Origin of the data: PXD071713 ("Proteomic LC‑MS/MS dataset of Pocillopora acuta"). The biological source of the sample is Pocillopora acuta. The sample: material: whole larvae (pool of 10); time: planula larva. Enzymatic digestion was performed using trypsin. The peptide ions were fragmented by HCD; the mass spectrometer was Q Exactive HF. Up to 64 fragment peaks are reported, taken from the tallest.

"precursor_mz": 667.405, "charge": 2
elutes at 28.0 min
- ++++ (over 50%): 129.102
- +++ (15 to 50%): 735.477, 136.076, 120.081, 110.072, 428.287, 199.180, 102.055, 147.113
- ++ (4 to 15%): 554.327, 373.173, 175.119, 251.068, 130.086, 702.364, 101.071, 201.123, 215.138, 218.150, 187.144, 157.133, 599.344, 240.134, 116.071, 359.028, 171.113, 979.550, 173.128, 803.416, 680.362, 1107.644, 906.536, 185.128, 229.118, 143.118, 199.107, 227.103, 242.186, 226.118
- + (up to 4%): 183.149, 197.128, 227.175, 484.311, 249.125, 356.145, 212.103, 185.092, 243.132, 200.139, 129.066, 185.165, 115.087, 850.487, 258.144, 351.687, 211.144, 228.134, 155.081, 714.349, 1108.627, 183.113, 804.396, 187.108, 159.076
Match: LIKEDPPIPLAK - 99%
Mods: none | Formula: C63H108N14O17 | Matched intensity: 51% | Bonds covered: 7 of 11 | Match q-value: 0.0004 | Residues whose order the peaks leave open: P6-I8, P9-L10
Fragment matches:
  129.102 y1-H2O
  735.477 y7
  428.287 y4
  199.180 a2
  102.055 immonium E
  147.113 y1
  554.327 y10^2+
  373.173 int(KED)
  130.086 y1-NH3
  201.123 y2-NH3
  218.150 y2
  599.344 b5
  979.550 y9
  1107.644 y10
  906.536 b8
  227.175 b2
  484.311 b4
  200.139 y2-H2O